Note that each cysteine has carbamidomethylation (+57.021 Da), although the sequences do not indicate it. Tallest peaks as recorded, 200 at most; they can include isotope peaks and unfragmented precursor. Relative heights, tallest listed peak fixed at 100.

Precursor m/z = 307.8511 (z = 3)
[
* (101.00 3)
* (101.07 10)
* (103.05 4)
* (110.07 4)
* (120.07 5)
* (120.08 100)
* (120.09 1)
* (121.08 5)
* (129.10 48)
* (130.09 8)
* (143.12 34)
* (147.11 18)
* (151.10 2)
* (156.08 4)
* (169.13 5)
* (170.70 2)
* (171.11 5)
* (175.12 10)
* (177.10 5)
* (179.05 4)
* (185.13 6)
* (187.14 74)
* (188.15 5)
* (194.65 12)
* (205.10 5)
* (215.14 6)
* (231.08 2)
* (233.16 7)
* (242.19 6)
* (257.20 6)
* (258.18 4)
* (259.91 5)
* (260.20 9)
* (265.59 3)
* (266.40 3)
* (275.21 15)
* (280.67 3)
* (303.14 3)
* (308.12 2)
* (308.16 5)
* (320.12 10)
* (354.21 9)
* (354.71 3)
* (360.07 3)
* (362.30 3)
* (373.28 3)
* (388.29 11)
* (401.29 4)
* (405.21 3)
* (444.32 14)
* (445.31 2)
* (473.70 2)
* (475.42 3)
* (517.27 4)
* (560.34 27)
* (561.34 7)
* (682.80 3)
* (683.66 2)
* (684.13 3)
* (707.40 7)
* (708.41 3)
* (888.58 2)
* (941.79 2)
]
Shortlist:
  TLFGDIKK - 99%
Calculated mass: 920.5331 Da
Precursor mass error: -1.8 ppm
Explained intensity: 67%
Backbone bonds with an ion: 5 of 7
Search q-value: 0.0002
Taxon: Marchantia polymorpha
Order taken from the database: T1-L2, G4-D5
Identified fragments:
  120.08 imm F
  121.08 imm F M+1
  129.10 y1-H2O
  130.09 y1-NH3
  147.11 y1
  177.10 internal-FG-CO
  187.14 a2
  188.15 a2 M+1
  194.65 y3^2
  205.10 internal-FG
  215.14 b2
  242.19 internal-IK
  257.20 y2-H2O
  258.18 y2-NH3
  275.21 y2
  280.67 y5^2
  320.12 internal-FGD
  354.21 y6^2
  354.71 y6^2 M+1
  388.29 y3
  560.34 y5
  561.34 y5 M+1
  707.40 y6
  708.41 y6 M+1

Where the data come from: Taxon: Marchantia polymorpha. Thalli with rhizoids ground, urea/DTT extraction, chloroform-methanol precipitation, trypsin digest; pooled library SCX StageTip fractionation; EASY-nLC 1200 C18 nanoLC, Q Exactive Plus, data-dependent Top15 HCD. The digesting enzyme was trypsin. Note that the data were acquired on Q Exactive Plus with HCD fragmentation.